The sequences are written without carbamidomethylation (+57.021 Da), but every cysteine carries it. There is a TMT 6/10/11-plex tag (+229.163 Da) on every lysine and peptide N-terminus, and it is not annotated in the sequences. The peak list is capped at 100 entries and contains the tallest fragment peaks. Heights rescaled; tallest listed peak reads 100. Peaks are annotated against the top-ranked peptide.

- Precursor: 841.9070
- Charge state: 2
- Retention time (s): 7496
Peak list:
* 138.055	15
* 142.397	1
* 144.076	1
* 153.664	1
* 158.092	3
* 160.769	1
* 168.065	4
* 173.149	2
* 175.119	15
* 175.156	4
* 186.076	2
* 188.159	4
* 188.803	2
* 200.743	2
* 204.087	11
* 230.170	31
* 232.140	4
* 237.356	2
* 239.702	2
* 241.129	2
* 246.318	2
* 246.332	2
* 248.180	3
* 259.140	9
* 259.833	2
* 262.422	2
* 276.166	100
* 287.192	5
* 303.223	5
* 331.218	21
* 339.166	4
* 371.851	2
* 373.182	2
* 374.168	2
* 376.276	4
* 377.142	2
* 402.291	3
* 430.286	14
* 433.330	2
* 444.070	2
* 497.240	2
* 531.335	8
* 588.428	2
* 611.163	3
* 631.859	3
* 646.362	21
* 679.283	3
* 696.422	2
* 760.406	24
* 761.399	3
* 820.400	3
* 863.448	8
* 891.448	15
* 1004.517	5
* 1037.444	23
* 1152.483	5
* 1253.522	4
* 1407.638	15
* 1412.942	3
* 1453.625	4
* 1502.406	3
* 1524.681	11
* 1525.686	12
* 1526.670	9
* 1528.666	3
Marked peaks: 175.12 y1 +R, 276.17 y2 +T, 679.28 y6, 1037.44 y9 +NML, 1152.48 y10 +D, 1253.52 y11 +T, 331.22 b1 +T, 430.29 b2 +V, 531.34 b3 +T, 646.36 b4 +D, 760.41 b5 +N, 891.45 b6 +M, 1004.52 b7 +L, 1407.64 b11, 158.09 y1-NH3, 259.14 y2-NH3, 373.18 y3-H2O, 374.17 y3-NH3, 303.22 a1, 402.29 a2, 863.45 a6, 230.17 intact tag
Rank 1: TVTDNMLCAGDTR - 99%
Precursor error: +1.7 ppm; Intensity explained: 68%; Bonds covered: 9 of 12; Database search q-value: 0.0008; Order not fixed by the main ion series: C8-D11

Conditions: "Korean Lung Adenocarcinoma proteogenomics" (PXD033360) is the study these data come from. The sample was sourced from Homo sapiens. Sample conditions: material: lung tissue; clinical group: never-smoker lung adenocarcinoma without EGFR or ALK alteration; extract: tryptic peptides, high-pH reversed-phase fraction, global proteome; fraction: 7. Proteolytic enzyme: trypsin. Fragmentation: HCD; instrument: Q Exactive.